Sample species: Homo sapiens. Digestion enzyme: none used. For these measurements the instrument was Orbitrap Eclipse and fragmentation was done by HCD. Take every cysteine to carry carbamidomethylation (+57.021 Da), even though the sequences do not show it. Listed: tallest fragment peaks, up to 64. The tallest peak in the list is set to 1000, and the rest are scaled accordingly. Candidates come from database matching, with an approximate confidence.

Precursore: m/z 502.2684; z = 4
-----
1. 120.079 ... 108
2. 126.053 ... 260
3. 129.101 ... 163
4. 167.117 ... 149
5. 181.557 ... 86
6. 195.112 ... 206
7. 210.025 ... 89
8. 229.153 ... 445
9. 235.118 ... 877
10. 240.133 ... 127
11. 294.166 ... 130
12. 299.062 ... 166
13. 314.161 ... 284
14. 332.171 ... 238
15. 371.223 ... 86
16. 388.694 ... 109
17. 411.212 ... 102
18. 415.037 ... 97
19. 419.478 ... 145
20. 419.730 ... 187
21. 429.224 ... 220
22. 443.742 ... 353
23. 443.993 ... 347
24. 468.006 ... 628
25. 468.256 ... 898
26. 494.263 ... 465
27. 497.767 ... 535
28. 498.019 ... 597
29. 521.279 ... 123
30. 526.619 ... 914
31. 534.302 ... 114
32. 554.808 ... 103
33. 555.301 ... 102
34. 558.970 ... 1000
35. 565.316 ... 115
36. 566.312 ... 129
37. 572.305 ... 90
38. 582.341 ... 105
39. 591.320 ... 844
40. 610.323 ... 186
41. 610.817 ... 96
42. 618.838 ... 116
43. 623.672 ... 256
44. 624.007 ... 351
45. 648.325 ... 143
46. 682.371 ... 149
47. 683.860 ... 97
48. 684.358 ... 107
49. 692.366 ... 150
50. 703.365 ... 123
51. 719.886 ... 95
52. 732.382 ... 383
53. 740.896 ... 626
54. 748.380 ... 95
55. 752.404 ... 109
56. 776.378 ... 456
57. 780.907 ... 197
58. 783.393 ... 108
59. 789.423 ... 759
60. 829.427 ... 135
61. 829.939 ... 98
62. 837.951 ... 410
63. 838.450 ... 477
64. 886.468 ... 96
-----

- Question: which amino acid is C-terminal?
  The residue is glycine (G).

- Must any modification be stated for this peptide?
  No, none to report.

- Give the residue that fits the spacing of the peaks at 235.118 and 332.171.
  That is a gap of 97.053, so it matches proline (P) (residue mass 97.053).

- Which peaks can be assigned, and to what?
  y5: 582.341
y9++: 554.808
y10++: 618.838
y11++: 692.366
y12++: 740.896
y12+++: 494.263
y13++: 789.423
y13+++: 526.619
y14++: 837.951
y14+++: 558.970
y14++++: 419.478
y15++: 886.468
y15+++: 591.320
y15++++: 443.742
y16+++: 623.672
y16++++: 468.006
b2: 235.118
b3: 332.171
b4: 429.224
y5-NH3: 565.316
y10-NH3++: 610.323
y11-NH3++: 683.860
y12-NH3++: 732.382
y13-NH3++: 780.907
y14-NH3++: 829.427
b3-H2O: 314.161
b4-H2O: 411.212
p-H2O++++: 497.767
p-NH3++++: 498.019
internal PP-CO: 167.117
internal PP: 195.112
Imm-F: 120.079
y14++++ iso1: 419.730
y15++++ iso1: 443.993
y16++++ iso1: 468.256
y16+++ iso1: 624.007
y11-NH3++ iso1: 684.358
y14++ iso1: 838.450

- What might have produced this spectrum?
  - HPPPPPFQNQQRPPRRG (prob. 99%)